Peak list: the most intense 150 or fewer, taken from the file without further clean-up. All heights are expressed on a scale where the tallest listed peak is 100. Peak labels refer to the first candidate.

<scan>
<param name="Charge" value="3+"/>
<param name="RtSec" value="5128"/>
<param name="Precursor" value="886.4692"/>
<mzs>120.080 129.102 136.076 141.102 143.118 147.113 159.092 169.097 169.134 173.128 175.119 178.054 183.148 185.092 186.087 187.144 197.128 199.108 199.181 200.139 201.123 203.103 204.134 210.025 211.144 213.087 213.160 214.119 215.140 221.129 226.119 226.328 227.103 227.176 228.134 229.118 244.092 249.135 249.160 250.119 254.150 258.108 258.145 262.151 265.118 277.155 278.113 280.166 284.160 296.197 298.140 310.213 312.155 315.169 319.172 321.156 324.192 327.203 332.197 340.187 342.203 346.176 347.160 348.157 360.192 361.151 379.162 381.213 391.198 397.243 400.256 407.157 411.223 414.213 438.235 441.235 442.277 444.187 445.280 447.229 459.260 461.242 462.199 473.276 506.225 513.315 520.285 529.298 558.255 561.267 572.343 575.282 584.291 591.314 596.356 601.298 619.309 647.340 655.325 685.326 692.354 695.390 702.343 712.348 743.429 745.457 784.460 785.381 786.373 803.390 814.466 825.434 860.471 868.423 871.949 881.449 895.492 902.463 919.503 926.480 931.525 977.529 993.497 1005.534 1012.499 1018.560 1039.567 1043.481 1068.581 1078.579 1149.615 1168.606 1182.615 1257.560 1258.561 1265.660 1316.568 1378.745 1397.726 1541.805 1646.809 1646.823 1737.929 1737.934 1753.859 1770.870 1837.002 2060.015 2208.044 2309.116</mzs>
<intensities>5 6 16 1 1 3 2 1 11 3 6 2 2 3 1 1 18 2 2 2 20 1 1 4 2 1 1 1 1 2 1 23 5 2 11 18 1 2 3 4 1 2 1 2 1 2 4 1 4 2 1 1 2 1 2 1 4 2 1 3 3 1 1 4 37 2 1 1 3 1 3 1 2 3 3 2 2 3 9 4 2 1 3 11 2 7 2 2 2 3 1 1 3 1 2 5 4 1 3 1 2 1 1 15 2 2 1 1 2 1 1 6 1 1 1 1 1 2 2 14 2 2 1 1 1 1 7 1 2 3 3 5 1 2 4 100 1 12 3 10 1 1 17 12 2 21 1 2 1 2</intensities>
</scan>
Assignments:
- 136.076: immonium Y
- 169.134: internal VP-CO
- 175.119: y1
- 183.148: internal LP-CO
- 185.092: internal TT-H2O
- 186.087: internal QG
- 187.144: internal IT-CO
- 197.128: internal VP
- 199.108: internal PE-CO
- 200.139: internal LN-CO
- 201.123: a2
- 203.103: internal TT
- 211.144: internal LP
- 213.160: internal VL
- 215.140: internal IT
- 227.103: internal PE
- 228.134: internal LN
- 229.118: b2
- 249.160: internal YL-CO
- 250.119: internal NY-CO
- 262.151: y2
- 265.118: internal YT
- 277.155: internal YL
- 278.113: internal NY
- 296.197: internal VPV
- 319.172: y3
- 324.192: b3-H2O
- 327.203: internal VLN
- 340.187: internal LPE
- 342.203: b3
- 360.192: internal PVY
- 361.151: internal NYT-H2O
- 379.162: internal NYT
- 391.198: internal LNY
- 397.243: internal TVPV
- 438.235: b4-H2O
- 441.235: internal PEIT
- 447.229: y4
- 459.260: internal VPVY
- 473.276: internal PVYL
- 520.285: y10^2
- 584.291: y5
- 591.314: a5
- 601.298: b5-H2O
- 619.309: b5
- 655.325: y6
- 702.343: b6-H2O
- 712.348: y7
- 803.390: b7-H2O
- 825.434: y8
- 902.463: b8-H2O
- 926.480: y9
- 1039.567: y10
- 1168.606: y11
- 1265.660: y12
- 1378.745: y13
- 1541.805: y14
- 1737.929: y16
- 1837.002: y17
Putative peptide: EVLNYTTVPVYLPEITIGAHQGSR
Estimated probability: 0.99
Also possible: none in contention
Explained intensity: 65% | Bond coverage: 19 of 23 | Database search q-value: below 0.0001 | Measured neutral mass: 2656.386 Da

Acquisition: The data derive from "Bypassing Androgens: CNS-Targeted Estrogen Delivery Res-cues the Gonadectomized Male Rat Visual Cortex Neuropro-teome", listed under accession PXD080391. Source species: Rattus norvegicus. Visual cortex homogenized in 8 M urea, reduced, alkylated, trypsin digested, C18 cleanup; nanoLC on PepMap Neo C18 with Orbitrap Exploris 480, positive mode, DDA (90 min gradient) and DIA (60 min, variable 8 m/z windows). Sample details: strain: Brown Norway; material: visual cortex. The digestion used trypsin. Instrument | Orbitrap Exploris 480.